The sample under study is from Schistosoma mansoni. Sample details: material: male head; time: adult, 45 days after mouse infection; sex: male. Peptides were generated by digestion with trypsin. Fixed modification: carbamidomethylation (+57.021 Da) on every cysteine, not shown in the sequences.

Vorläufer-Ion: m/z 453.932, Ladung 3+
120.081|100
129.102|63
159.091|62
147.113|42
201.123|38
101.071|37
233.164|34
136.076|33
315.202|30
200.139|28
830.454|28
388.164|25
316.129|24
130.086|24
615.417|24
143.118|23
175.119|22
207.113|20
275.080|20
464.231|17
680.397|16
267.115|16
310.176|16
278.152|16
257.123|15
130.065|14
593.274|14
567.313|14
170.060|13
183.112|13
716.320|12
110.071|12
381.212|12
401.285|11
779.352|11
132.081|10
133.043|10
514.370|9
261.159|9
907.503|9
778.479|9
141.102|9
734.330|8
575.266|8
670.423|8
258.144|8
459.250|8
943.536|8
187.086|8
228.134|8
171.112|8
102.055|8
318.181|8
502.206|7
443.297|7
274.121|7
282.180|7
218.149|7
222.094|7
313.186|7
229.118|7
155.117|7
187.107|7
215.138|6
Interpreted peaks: y1 (147.113), y2 (218.149), y3 (315.202), y4 (443.297), y6 (670.423), y7 (830.454), y8 (943.536), y1-NH3 (130.086), y2-H2O (200.139), y2-NH3 (201.123), a2 (129.102), parent++ (680.397), internal GIF (318.181), internal LCN (388.164), immonium F (120.081), immonium C(cam) (133.043)
Assignment: VGIFLCNLKPAK
Conf.: very strong, 99%
Lower-ranked matches: -
Elemental formula: C63H106N16O15S; Intensity explained: 39%; Backbone bonds with an ion: 7 of 11; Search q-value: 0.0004; Taxon: Schistosoma mansoni